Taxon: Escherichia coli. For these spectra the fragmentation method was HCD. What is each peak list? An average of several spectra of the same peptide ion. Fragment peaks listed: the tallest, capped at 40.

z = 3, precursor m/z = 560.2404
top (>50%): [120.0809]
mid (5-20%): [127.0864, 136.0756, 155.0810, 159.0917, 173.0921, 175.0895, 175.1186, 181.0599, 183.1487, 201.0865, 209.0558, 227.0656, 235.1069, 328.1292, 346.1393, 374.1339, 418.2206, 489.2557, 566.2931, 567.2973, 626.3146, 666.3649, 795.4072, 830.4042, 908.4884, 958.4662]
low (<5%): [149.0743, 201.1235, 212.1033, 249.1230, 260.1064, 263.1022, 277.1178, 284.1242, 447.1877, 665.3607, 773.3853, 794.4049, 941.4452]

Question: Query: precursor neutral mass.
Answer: It is 1677.699 Da, since (m/z − 1.00728) × 3 gives that value.

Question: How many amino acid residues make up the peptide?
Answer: A total of 14 residues.

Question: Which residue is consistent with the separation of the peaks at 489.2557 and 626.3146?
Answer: A difference of 137.0589 is observed; it matches histidine (H), residue mass 137.0589.

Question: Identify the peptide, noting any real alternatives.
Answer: E(-18.01)N(+0.98)FEAM(+15.99)QGFHAGWR
Probability correct: 99%
Next best: none in contention

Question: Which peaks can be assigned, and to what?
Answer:
175.1186: y1
418.2206: y3
489.2557: y4
626.3146: y5
773.3853: y6
830.4042: y7
958.4662: y8
227.0656: b2
374.1339: b3
209.0558: b2-H2O
346.1393: a3
173.0921: EA-CO internal
201.0865: EA internal
235.1069: N(+0.98)F-CO internal
249.1230: FE-CO internal
263.1022: N(+0.98)F internal
277.1178: FE internal
120.0809: immonium F
159.0917: immonium W

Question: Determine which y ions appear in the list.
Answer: y1, y3, y4, y5, y6, y7 and y8.